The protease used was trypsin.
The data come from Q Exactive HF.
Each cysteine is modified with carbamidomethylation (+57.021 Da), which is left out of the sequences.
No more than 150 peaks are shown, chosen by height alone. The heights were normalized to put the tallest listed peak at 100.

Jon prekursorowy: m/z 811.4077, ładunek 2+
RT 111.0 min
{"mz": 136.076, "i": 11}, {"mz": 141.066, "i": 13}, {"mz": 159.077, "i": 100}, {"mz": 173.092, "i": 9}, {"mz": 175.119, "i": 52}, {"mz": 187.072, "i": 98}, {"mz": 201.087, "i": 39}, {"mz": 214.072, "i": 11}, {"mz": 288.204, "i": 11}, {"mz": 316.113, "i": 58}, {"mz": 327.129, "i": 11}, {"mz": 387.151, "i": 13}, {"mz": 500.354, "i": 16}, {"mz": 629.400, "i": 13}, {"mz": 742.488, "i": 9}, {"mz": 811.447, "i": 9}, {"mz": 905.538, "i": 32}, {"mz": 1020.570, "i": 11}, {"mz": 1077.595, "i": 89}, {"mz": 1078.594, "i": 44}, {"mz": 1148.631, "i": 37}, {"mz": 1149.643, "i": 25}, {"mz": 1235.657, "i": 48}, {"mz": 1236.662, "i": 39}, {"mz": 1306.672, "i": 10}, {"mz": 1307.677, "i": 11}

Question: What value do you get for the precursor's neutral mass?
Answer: Take the m/z, subtract 1.00728, multiply what remains by 2, and you get 1620.801 Da.

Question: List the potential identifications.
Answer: {"DAEASAGDYIELVLR": "99%"}

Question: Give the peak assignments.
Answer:
- a_2+, 159.08
- b_2+, 187.07
- y_9+, 1077.60
- b_3+, 316.11
- y_1+, 175.12
- y_11+, 1235.66
- y_9+ isotope, 1078.59
- int(AE), 201.09
- y_11+ isotope, 1236.66
- y_10+, 1148.63
- y_7+, 905.54
- y_10+ isotope, 1149.64
- y_4+, 500.35
- y_5+, 629.40
- b_4+, 387.15
- y_8+, 1020.57
- y_2+, 288.20
- Imm-Y, 136.08
- y_6+, 742.49
- int(AE-CO), 173.09

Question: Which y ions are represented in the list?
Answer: y1, y2, y4, y5, y6, y7, y8, y9, y10 and y11.

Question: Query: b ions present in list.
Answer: b2, b3 and b4.

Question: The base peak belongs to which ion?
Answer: Peak m/z 159.077 -> a_2+: the first 2 residues (DA), charge 1+, minus CO.